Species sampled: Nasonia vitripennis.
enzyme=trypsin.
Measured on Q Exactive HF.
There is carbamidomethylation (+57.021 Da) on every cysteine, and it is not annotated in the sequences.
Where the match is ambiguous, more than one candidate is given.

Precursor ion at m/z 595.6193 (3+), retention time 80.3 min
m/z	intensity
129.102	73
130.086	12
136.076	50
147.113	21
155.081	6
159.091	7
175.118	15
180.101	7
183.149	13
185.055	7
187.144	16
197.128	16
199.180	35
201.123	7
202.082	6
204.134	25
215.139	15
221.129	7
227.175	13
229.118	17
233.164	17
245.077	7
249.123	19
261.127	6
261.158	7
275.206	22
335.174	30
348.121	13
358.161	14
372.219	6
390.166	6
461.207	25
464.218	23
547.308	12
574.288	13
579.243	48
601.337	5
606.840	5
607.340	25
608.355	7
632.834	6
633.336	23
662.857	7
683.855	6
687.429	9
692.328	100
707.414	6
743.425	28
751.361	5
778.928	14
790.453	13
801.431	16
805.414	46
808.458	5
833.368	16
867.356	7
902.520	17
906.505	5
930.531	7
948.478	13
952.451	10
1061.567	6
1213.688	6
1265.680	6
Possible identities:
1. IM[+15.9949]EAIDSGFIIDEMGK: very high, 99%
Mods: oxidation on M2
Molecular formula: C77H125N17O27S2
Backbone bonds with an ion: 12 of 15
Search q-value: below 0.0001
Measured neutral mass: 1783.836 Da
Matched peaks: y1 = 147.113 | y2 = 204.134 | y3 = 335.174 | y4 = 464.218 | y5 = 579.243 | y6 = 692.328 | y7 = 805.414 | b2 = 261.127 | b3 = 390.166 | b4 = 461.207 | b5 = 574.288 | b8 = 833.368 | y1-H2O = 129.102 | y1-NH3 = 130.086 | b2-CH4SO = 197.128 | int(M[+15.9949]EA) = 348.121 | int(IDE) = 358.161